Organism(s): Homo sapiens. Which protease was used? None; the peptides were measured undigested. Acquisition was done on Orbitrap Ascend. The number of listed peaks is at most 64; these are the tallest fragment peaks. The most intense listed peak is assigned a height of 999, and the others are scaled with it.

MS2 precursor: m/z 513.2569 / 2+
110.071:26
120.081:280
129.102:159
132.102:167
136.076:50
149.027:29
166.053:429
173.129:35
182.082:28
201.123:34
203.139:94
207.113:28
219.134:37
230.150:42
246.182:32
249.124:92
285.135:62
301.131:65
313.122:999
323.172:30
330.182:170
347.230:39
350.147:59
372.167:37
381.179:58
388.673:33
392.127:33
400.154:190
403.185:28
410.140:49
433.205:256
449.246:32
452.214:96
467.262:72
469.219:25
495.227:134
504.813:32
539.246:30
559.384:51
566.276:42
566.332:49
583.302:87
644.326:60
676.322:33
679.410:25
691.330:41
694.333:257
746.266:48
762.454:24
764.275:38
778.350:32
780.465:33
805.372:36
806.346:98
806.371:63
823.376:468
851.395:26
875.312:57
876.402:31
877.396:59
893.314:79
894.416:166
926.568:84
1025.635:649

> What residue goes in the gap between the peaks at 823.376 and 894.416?
The gap equals 71.040 and corresponds to alanine (A), which has a residue mass of 71.037.

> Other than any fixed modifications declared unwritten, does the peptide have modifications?
No, nothing to report.

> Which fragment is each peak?
110.071 is H immonium; 120.081 is F immonium; 132.102 is y1; 203.139 is y2; 285.135 is b2; 323.172 is PPQ internal; 372.167 is b3; 403.185 is b7-H2O++; 452.214 is PPQE internal; 469.219 is b4; 566.276 is b5; 676.322 is b6-H2O; 694.333 is b6; 805.372 is b7-H2O; 806.346 is b7-NH3; 823.376 is b7; 876.402 is b8-H2O; 894.416 is b8

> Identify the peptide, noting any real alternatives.
FHSPPQEAL
Probability correct: 0.99

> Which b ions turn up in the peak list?
b2, b3, b4, b5, b6, b7 and b8.

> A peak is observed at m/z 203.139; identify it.
It is y2 at m/z 203.139: the last 2 residues (AL), charge 1+.